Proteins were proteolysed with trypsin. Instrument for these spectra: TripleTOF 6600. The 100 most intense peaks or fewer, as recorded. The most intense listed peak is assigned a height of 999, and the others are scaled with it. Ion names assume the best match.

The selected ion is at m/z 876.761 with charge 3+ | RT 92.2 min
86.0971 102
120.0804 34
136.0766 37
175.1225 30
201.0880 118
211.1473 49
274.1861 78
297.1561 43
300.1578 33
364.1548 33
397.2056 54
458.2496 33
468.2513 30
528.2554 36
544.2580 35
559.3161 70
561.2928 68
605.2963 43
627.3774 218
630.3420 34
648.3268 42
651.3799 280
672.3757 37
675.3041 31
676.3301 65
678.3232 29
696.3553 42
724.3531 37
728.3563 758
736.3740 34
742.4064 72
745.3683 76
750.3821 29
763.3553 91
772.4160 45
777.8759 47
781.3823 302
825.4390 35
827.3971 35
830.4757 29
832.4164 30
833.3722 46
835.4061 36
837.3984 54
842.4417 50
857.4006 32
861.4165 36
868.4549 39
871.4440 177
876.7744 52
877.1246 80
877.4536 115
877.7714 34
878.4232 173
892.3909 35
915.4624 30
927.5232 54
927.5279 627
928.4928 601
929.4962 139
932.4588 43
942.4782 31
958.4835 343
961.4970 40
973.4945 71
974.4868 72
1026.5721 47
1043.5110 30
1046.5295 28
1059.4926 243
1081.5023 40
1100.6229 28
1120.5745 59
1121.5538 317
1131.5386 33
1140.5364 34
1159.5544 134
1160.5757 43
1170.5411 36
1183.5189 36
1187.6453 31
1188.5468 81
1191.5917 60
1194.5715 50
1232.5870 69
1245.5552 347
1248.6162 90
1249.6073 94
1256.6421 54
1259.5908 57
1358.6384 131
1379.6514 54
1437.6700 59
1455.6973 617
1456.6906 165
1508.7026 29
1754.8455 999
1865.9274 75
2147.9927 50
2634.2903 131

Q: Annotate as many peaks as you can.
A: y6 (627.3774); y7 +D (742.4064); y8 +E (871.4440); y9 +S (958.4835); y10 +Y (1121.5538); y11 +Q (1249.6073); y13 +GM (1437.6700); y14 +A (1508.7026); y17 +PLF (1865.9274); b3 +YEA (364.1548); b5 +LQ (605.2963); b6 +A (676.3301); b7 +S (763.3553); b9 +PL (973.4945); b10 +F (1120.5745); b11 +A (1191.5917); b12 +G (1248.6162); b13 +M (1379.6514); y11-NH3 (1232.5870); y22-H2O++ (1159.5544); int PAQ (297.1561); L/I immonium (86.0971); F immonium (120.0804); Y immonium (136.0766)

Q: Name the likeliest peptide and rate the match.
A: YEALQASPLFAGMQYSEDPAQIAK
Confidence in the match: very high, 99%

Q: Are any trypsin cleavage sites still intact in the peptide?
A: The peptide contains none.

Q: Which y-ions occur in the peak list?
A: y6, y7, y8, y9, y10, y11, y13, y14 and y17.

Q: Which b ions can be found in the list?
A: b3, b5, b6, b7, b9, b10, b11, b12 and b13.